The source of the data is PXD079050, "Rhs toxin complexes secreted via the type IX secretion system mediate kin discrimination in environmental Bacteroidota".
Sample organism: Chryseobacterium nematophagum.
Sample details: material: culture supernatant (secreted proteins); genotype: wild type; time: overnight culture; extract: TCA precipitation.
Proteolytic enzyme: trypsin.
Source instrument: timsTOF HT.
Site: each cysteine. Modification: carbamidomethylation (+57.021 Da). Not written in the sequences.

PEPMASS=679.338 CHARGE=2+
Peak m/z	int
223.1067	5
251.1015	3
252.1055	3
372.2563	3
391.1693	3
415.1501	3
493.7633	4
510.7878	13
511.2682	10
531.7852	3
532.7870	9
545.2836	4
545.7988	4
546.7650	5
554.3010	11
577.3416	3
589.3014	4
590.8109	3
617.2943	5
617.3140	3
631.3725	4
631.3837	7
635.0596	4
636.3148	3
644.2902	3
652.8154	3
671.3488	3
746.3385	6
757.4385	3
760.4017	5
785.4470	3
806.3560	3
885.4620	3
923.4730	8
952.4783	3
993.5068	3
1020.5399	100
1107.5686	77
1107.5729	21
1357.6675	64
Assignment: SYSPYENIEKK
Conf.: fairly confident
Other possibilities: none
Modifications: none
Chemical formula: C61H92N14O21
Theoretical neutral mass: 1356.6561 Da
Share of listed intensity explained: 48%
Backbone bonds with an ion: 4 of 10
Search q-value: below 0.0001
Neutral mass: 1356.661 Da
Order taken from the database: S1-Y2, Y5-E6, N7-K11
Peak labels: 631.3725 = y(5), 923.4730 = y(7) +YE, 1020.5399 = y(8) +P, 1107.5686 = y(9) +S, 251.1015 = b(2) +SY, 545.2836 = y(9)-H2O++, 223.1067 = a(2), 617.2943 = internal PYENI